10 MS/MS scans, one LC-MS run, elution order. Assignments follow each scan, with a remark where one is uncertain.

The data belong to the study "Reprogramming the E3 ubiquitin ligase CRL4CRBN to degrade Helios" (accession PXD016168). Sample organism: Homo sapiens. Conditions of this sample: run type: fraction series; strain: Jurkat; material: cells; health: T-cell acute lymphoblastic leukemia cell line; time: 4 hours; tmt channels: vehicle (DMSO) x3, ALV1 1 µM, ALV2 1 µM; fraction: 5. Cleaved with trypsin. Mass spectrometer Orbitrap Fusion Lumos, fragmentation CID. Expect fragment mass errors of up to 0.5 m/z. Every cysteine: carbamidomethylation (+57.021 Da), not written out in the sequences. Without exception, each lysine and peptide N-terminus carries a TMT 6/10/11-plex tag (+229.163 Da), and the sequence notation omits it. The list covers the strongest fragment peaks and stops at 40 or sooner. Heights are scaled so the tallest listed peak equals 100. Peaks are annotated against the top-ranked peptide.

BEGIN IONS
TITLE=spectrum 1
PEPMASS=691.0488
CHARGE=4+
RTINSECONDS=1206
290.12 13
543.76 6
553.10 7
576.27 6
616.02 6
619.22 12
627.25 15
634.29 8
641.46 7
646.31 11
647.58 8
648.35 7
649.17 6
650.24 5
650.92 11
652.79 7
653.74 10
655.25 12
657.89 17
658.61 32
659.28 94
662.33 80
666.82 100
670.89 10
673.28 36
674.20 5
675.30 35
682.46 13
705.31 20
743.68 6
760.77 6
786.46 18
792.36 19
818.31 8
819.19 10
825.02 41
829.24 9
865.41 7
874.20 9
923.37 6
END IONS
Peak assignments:
m/z 290.12: y2
m/z 705.31: b4
m/z 818.31: b5
m/z 829.24: b12++
m/z 786.46: b18+++
m/z 825.02: b19+++
m/z 874.20: y15-H3PO4++
m/z 666.82: parent-H3PO4++++
Possible peptides:
#1 NM[Oxidation]VDLVNTHHLHSSS[Phospho]DDEDDR, probability 35%
#2 NM[Oxidation]VDLVNTHHLHSS[Phospho]SDDEDDR, probability 30%
#3 NM[Oxidation]VDLVNTHHLHS[Phospho]SSDDEDDR, probability 20%
#4 NM[Oxidation]VDLVNT[Phospho]HHLHSSSDDEDDR, probability 5%
Same sequence; the site is what is uncertain.

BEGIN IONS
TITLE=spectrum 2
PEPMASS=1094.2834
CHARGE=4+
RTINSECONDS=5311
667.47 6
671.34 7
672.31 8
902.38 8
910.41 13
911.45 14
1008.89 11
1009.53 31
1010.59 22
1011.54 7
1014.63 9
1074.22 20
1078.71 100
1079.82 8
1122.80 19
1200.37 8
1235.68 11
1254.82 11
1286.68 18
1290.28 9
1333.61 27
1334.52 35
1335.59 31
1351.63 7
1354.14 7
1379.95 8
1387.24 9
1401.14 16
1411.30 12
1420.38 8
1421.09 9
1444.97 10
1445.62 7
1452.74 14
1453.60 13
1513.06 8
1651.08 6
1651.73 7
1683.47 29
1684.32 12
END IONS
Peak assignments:
m/z 1333.61: y12
m/z 667.47: y12++
m/z 1235.68: y23++
m/z 910.41: b8
m/z 1009.53: b9
m/z 672.31: y6-NH3
m/z 1452.74: y13-H2O
m/z 1078.71: a10
m/z 1010.59: b9 iso1
m/z 1453.60: y13-H2O iso1
Possible peptides:
#1 SGPLSPAAVPGNQM[Oxidation]PPRPPSGQSDSIMHPSMNQSSIAQDR with an M+2 precursor, probability 35%
#2 SGPLSPAAVPGNQMPPRPPSGQSDSIM[Oxidation]HPSMNQSSIAQDR with an M+2 precursor, probability 15%
Same sequence; the site is what is uncertain.

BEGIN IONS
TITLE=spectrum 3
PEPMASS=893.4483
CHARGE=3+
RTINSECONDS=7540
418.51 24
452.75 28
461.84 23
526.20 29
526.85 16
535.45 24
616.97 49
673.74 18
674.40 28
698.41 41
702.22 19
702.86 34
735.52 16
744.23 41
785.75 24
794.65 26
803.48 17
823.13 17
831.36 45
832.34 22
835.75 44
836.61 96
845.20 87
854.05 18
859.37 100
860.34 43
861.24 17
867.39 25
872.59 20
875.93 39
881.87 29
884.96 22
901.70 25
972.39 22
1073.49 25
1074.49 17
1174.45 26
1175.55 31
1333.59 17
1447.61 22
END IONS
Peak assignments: no assignments
Possible peptides: no reliable match

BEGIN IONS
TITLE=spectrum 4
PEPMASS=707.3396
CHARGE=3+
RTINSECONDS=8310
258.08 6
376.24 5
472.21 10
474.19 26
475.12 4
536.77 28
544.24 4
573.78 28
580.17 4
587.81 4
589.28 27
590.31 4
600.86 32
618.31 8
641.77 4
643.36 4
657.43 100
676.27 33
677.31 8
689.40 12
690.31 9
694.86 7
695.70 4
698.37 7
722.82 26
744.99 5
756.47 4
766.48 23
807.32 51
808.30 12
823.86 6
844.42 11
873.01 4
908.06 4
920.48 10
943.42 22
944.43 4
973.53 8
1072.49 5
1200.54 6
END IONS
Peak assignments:
m/z 474.19: y4
m/z 589.28: y5
m/z 676.27: y6
m/z 807.32: y7
m/z 920.48: y8
m/z 618.31: b4
m/z 844.42: b6
m/z 943.42: b7
m/z 472.21: b7++
m/z 1072.49: b8
m/z 536.77: b8++
m/z 1200.54: b9
m/z 600.86: b9++
m/z 657.43: b10++
m/z 722.82: b11++
m/z 766.48: b12++
m/z 823.86: b13++
m/z 908.06: b15++
m/z 973.53: b16++
m/z 475.12: y4 iso1
m/z 677.31: y6 iso1
m/z 808.30: y7 iso1
m/z 944.43: b7 iso1
Possible peptides:
#1 AMADPEVQ[Deamidated]QIMSDPAMR, probability 95%
Bonds covered: 11 of 16
Order taken from the database: A1-D4, P5-E6, P14-A15

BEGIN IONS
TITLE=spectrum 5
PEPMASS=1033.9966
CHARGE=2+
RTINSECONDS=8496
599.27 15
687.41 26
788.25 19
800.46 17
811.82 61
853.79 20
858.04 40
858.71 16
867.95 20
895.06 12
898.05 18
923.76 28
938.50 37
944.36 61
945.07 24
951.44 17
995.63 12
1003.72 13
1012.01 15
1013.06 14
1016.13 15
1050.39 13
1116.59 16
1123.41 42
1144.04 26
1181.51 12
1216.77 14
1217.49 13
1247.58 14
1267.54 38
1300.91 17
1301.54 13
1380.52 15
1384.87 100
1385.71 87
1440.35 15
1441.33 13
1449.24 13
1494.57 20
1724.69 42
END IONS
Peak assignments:
m/z 951.44: y9
m/z 1050.39: y10
m/z 1267.54: y12
m/z 1380.52: y13
m/z 1494.57: y14
m/z 1724.69: y16
m/z 687.41: b4
m/z 800.46: b5
m/z 1116.59: b8
m/z 1247.58: b9
Possible peptides:
#1 ITENIGCVMTGMTAD[Dehydrated]SR, probability 10%
#2 ITENIGCVMTGMT[Dehydrated]ADSR, probability 10%
#3 ITENIGCVMT[Dehydrated]GMTADSR, probability 10%
#4 ITENIGCVMTGMTADS[Dehydrated]R, probability 10%
Same sequence; the site is what is uncertain.

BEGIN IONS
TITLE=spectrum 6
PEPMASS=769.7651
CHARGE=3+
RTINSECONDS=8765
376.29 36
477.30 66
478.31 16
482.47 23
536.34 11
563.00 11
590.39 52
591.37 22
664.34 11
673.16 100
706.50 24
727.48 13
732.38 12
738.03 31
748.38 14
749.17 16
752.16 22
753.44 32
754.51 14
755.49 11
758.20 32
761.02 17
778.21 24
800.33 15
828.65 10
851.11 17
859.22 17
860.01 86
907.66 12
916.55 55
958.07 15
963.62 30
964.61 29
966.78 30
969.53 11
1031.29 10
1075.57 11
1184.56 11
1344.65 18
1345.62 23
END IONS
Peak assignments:
m/z 376.29: y1
m/z 477.30: y2
m/z 590.39: y3
m/z 753.44: y4
m/z 963.62: y6
m/z 482.47: y6++
m/z 727.48: b5
m/z 969.53: b7
m/z 1184.56: b9
m/z 1344.65: b10
m/z 673.16: b10++
m/z 778.21: b12++
m/z 966.78: b15++
m/z 478.31: y2 iso1
m/z 591.37: y3 iso1
m/z 754.51: y4 iso1
Possible peptides:
#1 AIT[Formyl]IANQTNCPLYITK, probability 80%

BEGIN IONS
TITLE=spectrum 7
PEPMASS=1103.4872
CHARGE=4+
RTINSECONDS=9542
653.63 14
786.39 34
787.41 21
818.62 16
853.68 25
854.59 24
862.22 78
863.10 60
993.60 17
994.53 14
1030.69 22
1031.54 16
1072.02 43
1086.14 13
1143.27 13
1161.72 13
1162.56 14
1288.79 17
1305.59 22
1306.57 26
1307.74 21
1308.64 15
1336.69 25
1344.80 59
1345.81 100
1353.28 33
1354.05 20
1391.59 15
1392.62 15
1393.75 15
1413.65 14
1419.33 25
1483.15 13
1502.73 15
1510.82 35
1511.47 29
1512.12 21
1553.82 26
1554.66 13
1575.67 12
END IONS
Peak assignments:
m/z 862.22: y8
m/z 993.60: y9
m/z 1305.59: y13
m/z 653.63: y13++
m/z 1510.82: y28++
m/z 786.39: b6
m/z 1030.69: b8
m/z 1161.72: b9
m/z 1575.67: b13
m/z 1502.73: y15-H2O
m/z 787.41: b6 iso1
m/z 1031.54: b8 iso1
Possible peptides:
#1 VPGSSEPFMTQGQMPNSSM[Oxidation]QDMYNQSPSGAMSNLGMGQR with an M+1 precursor, probability 25%
#2 VPGSSEPFMTQGQMPNSSMQDM[Oxidation]YNQSPSGAMSNLGMGQR with an M+1 precursor, probability 25%
#3 VPGSSEPFMTQGQM[Oxidation]PNSSMQDMYNQSPSGAMSNLGMGQR with an M+1 precursor, probability 25%
#4 VPGSSEPFM[Oxidation]TQGQMPNSSMQDMYNQSPSGAMSNLGMGQR with an M+1 precursor, probability 5%
Same sequence; the site is what is uncertain.

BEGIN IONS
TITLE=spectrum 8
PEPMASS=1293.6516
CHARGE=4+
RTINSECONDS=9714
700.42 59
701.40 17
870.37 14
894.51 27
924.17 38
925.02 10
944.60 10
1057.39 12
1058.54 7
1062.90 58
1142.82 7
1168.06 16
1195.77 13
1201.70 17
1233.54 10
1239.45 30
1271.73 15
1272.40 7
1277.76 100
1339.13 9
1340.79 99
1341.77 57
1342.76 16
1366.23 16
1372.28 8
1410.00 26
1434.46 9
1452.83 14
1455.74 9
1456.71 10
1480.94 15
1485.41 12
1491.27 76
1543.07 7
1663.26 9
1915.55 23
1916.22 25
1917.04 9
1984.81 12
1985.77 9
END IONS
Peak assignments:
m/z 700.42: y4
m/z 944.60: y6
m/z 1455.74: y11
m/z 1984.81: y15
m/z 1543.07: y37+++
m/z 870.37: b6
m/z 924.17: b12++
m/z 1142.82: b16++
m/z 894.51: b20+++
m/z 1062.90: b25+++
m/z 1915.55: b30++
m/z 1277.76: b30+++
m/z 1057.39: y7 or a8
m/z 1340.79: y10 or b20++
m/z 1434.46: y34+++ or y24-H2O++
m/z 701.40: y4 iso1
m/z 1456.71: y11 iso1
m/z 1985.77: y15 iso1
Possible peptides:
#1 GQEPNDTNQYLKPPSRPSPDSSESDWETLDPSVLEDPNLK with an M+2 precursor, probability 90%
Bonds covered: 10 of 39
Order taken from the database: G1-E3, P4-D6, T7-K12, P13-R16, P17-D20, S21-D25, W26-L29, P31-L34, E35-D36, P37-K40

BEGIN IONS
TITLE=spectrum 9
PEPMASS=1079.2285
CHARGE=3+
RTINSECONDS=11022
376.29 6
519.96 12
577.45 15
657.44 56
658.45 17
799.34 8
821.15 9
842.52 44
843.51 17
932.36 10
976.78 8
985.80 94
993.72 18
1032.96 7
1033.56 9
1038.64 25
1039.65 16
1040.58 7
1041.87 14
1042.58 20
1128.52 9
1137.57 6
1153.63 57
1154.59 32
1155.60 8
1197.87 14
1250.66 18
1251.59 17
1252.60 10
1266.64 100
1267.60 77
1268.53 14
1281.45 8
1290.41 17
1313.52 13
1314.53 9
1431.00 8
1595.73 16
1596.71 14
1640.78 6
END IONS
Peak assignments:
m/z 376.29: y1
m/z 657.44: y4
m/z 842.52: y6
m/z 1038.64: y8
m/z 519.96: y8++
m/z 1153.63: y9
m/z 1640.78: y14
m/z 821.15: y14++
m/z 985.80: y17++
m/z 1266.64: b9
m/z 1595.73: b12
m/z 1197.87: b20++
m/z 1290.41: b22++
m/z 1431.00: b25++
m/z 577.45: y9++ or b8++
m/z 1041.87: b17++ or y18++
m/z 658.45: y4 iso1
m/z 843.51: y6 iso1
m/z 1039.65: y8 iso1
m/z 1154.59: y9 iso1
m/z 1267.60: b9 iso1
m/z 1596.71: b12 iso1
Possible peptides:
#1 TEFTQGM[Oxidation]ILPTMN[Deamidated]GESVDPVGQPALK, probability 50%
#2 TEFTQGMILPTM[Oxidation]N[Deamidated]GESVDPVGQPALK, probability 25%
Same sequence; the site is what is uncertain.

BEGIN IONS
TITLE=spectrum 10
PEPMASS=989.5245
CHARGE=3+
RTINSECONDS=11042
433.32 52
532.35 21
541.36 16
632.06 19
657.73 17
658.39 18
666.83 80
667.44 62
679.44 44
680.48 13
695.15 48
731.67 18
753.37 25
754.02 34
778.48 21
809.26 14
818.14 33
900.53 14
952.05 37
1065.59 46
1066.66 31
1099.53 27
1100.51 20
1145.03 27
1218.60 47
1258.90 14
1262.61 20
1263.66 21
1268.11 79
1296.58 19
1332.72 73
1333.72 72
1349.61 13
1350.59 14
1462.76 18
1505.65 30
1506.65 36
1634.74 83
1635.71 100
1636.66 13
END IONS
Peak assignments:
m/z 433.32: y2
m/z 532.35: y3
m/z 679.44: y4
m/z 778.48: y5
m/z 1065.59: y8
m/z 1332.72: y11
m/z 666.83: y11++
m/z 731.67: y12++
m/z 1099.53: b9
m/z 1262.61: b10
m/z 632.06: b10++
m/z 1349.61: b11
m/z 1505.65: b13
m/z 753.37: b13++
m/z 1634.74: b14
m/z 818.14: b14++
m/z 1145.03: b21++
m/z 1268.11: b23++
m/z 1296.58: b24++
m/z 809.26: y14++ or b14-H2O++
m/z 1258.90: b23-H2O++ or y23++
m/z 680.48: y4 iso1
m/z 1066.66: y8 iso1
m/z 1100.51: b9 iso1
m/z 1333.72: y11 iso1
m/z 1350.59: b11 iso1
m/z 1635.71: b14 iso1
Possible peptides:
#1 YGGPPPDSVYSGVQ[Deamidated]PGIGTEVFVGK, probability 85%
Bonds covered: 11 of 24
Order taken from the database: Y1-V9, G12-V13, P15-I17, G18-E20